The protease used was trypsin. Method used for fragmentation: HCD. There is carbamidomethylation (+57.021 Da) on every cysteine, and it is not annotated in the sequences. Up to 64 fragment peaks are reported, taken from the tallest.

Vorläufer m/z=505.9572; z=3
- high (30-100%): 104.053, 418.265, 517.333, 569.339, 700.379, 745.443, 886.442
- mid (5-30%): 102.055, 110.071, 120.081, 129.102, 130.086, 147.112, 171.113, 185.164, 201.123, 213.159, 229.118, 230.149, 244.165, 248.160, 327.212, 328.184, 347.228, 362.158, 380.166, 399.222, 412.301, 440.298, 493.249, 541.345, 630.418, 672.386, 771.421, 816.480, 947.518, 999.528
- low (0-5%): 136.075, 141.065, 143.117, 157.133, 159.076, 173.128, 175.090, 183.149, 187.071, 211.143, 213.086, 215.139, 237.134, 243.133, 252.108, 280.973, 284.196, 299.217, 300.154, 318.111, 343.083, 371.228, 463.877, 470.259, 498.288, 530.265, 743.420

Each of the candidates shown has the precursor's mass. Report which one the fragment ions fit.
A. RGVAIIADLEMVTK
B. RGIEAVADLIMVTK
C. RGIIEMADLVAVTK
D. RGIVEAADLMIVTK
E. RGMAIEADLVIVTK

C, that is, RGIIEMADLVAVTK. Matched b and y ions per candidate: 3 for A, 4 for B, 16 for C, 4 for D and 3 for E.

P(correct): 99%
Fragment matches: 569.339 b5; 700.379 b6; 745.443 y7; 886.442 b8; 104.053 imm(M); 517.333 y5; 418.265 y4; 248.160 y2; 440.298 b4; 816.480 y8; 129.102 y1-H2O; 147.112 y1; 630.418 y6; 541.345 a5; 399.222 internal-ADLV; 201.123 y4-NH3²⁺; 347.228 y3; 102.055 imm(E); 327.212 b3; 672.386 a6; 185.164 internal-LV-CO; 130.086 y1-NH3; 328.184 internal-DLV; 999.528 b9; 412.301 a4; 229.118 internal-DL; 171.113 internal-GI; 771.421 b7; 213.159 internal-LV; 230.149 y2-H2O; 947.518 y9; 300.154 internal-ADL; 143.117 internal-GI-CO; 284.196 internal-GII; 299.217 a3; 318.111 internal-MAD; 743.420 a7; 187.071 internal-AD; 159.076 internal-AD-CO; 243.133 internal-IE; 215.139 internal-IE-CO; 371.228 internal-VAVT